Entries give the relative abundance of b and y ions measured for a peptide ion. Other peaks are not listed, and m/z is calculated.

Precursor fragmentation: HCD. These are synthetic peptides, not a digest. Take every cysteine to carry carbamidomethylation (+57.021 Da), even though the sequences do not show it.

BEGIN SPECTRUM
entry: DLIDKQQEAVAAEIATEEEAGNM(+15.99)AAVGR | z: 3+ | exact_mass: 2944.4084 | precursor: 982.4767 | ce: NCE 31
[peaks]
175.119 | 140 [y1]
229.118 | 220 [b2]
232.140 | 999 [y2]
331.209 | 460 [y3]
342.202 | 40 [b3]
402.246 | 270 [y4]
473.283 | 180 [y5]
485.746 | 80 [b8^2+]
521.264 | 400 [b9^2+]
570.798 | 410 [b10^2+]
585.324 | 80 [b5]
606.317 | 460 [b11^2+]
620.318 | 110 [y6]
641.836 | 320 [b12^2+]
706.357 | 180 [b13^2+]
713.383 | 40 [b6]
734.361 | 140 [y7]
791.383 | 519 [y8]
798.417 | 290 [b15^2+]
841.441 | 90 [b7]
848.941 | 30 [b16^2+]
862.420 | 360 [y9]
970.484 | 130 [b8]
991.463 | 230 [y10]
1041.521 | 370 [b9]
1042.505 | 110 [b19^2+]
1120.505 | 300 [y11]
1140.589 | 340 [b10]
1211.627 | 190 [b11]
1249.548 | 140 [y12]
1282.664 | 90 [b12]
1350.595 | 260 [y13]
1357.645 | 190 [b26^2+]
1411.706 | 200 [b13]
1421.633 | 230 [y14]
1524.790 | 50 [b14]
1534.717 | 40 [y15]
END SPECTRUM

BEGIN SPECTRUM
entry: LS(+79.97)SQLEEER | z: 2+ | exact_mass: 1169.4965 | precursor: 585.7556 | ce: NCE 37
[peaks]
175.119 | 450 [y1]
281.090 | 60 [b2]
304.162 | 529 [y2]
338.169 | 10 [y5^2+]
433.204 | 450 [y3]
562.247 | 819 [y4]
675.331 | 999 [y5]
803.389 | 220 [y6]
890.421 | 290 [y7]
1057.420 | 20 [y8]
END SPECTRUM

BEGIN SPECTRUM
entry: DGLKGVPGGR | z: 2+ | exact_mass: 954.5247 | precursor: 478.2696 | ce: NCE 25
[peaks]
173.056 | 10 [b2]
175.119 | 20 [y1]
286.140 | 80 [b3]
289.162 | 20 [y3]
335.703 | 460 [y7^2+]
386.215 | 480 [y4]
392.245 | 80 [y8^2+]
414.235 | 30 [b4]
420.756 | 999 [y9^2+]
471.256 | 60 [b5]
485.283 | 90 [y5]
542.305 | 979 [y6]
570.325 | 210 [b6]
670.399 | 220 [y7]
781.420 | 10 [b9]
END SPECTRUM